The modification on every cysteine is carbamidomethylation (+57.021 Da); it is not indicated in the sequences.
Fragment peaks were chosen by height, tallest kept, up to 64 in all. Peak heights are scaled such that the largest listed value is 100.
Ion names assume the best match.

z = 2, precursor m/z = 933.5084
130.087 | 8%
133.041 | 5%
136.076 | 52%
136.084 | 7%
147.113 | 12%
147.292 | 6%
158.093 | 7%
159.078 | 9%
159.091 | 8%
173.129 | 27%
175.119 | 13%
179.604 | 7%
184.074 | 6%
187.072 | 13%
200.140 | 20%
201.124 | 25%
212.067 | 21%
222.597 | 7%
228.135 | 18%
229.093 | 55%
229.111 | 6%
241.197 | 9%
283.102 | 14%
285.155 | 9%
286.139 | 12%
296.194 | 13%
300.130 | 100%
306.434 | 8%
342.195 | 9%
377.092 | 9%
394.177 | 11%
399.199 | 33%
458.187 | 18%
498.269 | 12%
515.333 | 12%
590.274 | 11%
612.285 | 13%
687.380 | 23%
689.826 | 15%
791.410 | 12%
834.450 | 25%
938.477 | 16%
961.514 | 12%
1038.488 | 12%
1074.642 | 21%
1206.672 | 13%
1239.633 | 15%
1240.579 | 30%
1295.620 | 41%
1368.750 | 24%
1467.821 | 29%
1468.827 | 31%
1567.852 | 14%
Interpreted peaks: 147.113 (y1 +K), 1074.642 (y10), 1368.750 (y12 +MY), 1467.821 (y13 +V), 229.093 (b2 +NN), 300.130 (b3 +A), 399.199 (b4 +V), 498.269 (b5 +V), 130.087 (y1-NH3), 212.067 (b2-NH3), 283.102 (b3-NH3), 612.285 (b6-NH3), 173.129 (int(TV-CO)), 201.124 (int(TV)), 285.155 (int(NAV)), 394.177 (int(VMY)), 136.076 (imm. Y), 1468.827 (y13 isotope)
First choice: NNAVVMYTLTVLETAVK
Probability: 90%
Lower-ranked matches: -
Molecular formula: C83H140N20O26S
Calculated mass: 1864.9968 Da
Error: +2.9 ppm
Intensity explained: 52%
Cleavages seen: 6 of 16
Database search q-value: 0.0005
Residues the ladder does not order: M6-Y7, T8-V16

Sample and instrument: Proteolysis was carried out with trypsin. Spectra were acquired by HCD fragmentation.